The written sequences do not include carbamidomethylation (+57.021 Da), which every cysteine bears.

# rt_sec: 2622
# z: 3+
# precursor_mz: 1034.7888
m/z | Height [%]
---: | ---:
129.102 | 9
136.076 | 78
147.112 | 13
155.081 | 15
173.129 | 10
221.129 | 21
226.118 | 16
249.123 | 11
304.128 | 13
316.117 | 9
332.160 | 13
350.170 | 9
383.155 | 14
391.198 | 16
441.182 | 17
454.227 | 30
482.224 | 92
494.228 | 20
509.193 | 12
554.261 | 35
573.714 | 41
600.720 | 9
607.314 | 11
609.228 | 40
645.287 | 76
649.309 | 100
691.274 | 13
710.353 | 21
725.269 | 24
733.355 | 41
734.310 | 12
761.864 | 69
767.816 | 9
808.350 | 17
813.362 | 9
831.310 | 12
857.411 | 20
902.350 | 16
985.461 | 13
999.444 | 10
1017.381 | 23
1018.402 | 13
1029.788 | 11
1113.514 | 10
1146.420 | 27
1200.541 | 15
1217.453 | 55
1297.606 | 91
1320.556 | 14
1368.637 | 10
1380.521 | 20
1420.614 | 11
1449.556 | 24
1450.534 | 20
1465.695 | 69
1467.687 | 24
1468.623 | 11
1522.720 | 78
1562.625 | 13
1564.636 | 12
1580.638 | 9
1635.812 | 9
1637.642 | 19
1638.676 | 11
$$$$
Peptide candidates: {"NSMHVDM[+15.9949]ADEAYSIGPAPSQQSYLSMEK": "50%", "NSM[+15.9949]HVDMADEAYSIGPAPSQQSYLSMEK": "45%"}
Organism: Homo sapiens
Peaks accounted for for the leading candidate: y1-H2O at 129.102, imm(Y) at 136.076, y1 at 147.112, GP internal at 155.081, GPA internal at 226.118, y4 at 494.228, b9 2+ at 509.193, b10 2+ at 573.714, b11-NH3 2+ at 600.720, y5 at 607.314, b11 2+ at 609.228, y11 2+ at 649.309, b13-H2O 2+ at 725.269, y13 2+ at 733.355, y14 2+ at 761.864, b7 at 831.310, y7 at 857.411, b8 at 902.350, y8 at 985.461, b9 at 1017.381, y9 at 1113.514, b10 at 1146.420, y10 at 1200.541, b11 at 1217.453, y11 at 1297.606, y12 at 1368.637, b12 at 1380.521, b13-H2O at 1449.556, b13-NH3 at 1450.534, y13 at 1465.695, y14 at 1522.720, b14-H2O at 1562.625, b14 at 1580.638, y15 at 1635.812, b15 at 1637.642

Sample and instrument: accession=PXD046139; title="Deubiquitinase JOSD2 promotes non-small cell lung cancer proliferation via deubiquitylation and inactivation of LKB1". In terms of species, the sample is from Homo sapiens. The study asks how the deubiquitinase JOSD2 promotes non-small cell lung cancer growth, and it identifies LKB1 as a substrate whose kinase activity JOSD2 suppresses. Recorded for this sample: material: cell lysate affinity pull-down. Digested with trypsin. Precursors were fragmented using HCD; instrument: Q Exactive Plus.